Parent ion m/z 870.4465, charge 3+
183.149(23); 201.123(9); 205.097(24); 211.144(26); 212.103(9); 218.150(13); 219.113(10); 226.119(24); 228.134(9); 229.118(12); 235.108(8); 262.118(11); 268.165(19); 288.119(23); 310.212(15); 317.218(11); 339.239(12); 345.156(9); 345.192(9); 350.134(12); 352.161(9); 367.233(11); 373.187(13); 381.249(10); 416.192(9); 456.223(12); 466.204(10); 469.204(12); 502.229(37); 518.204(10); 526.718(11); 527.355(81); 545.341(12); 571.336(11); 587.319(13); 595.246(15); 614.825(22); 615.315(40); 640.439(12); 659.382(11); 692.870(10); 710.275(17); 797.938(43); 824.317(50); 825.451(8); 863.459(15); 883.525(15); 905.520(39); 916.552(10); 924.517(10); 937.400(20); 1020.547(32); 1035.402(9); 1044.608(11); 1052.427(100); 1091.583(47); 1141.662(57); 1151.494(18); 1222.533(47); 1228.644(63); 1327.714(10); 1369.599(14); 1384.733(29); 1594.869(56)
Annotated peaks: 218.150 y2; 317.218 y3; 527.355 y5; 640.439 y6; 916.552 y8; 1044.608 y10; 1141.662 y11; 571.336 y11(2+); 352.161 b3; 466.204 b4; 595.246 b5; 710.275 b6; 824.317 b7; 937.400 b8; 469.204 b8(2+); 1052.427 b9; 526.718 b9(2+); 1151.494 b10; 1222.533 b11; 1369.599 b12; 201.123 y2-NH3; 1035.402 b9-NH3; 518.204 b9-NH3(2+); 183.149 int(IP-CO); 211.144 int(IP); 219.113 int(AF); 226.119 int(PGA); 228.134 int(NI); 229.118 int(ID); 310.212 int(PLV); 373.187 int(PGAF); 381.249 int(PLVA); 502.229 int(PGAFE); 615.315 int(PGAFEI)
Assignment: HDVNEDNIDVAFVPGAFEIPLVAK 99%
Formula: C119H181N29O37; Calculated monoisotopic mass: 2608.3173 Da; Intensity explained: 56%; Backbone bonds with an ion: 17 of 23; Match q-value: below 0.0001; Protein: 6,7-dimethyl-8-ribityllumazine synthase (ribH, P0C600); Residues: 40-63; Species: Staphylococcus aureus; Order taken from the database: H1-V3, G15-A16, F17-E18, P20-L21, A23-K24

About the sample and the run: This sample is of Staphylococcus aureus origin. Experimental condition: strain: SA191REV (sequence type 239); material: cells; medium: LB. The protease here was trypsin. The peptides were measured on Q Exactive HF.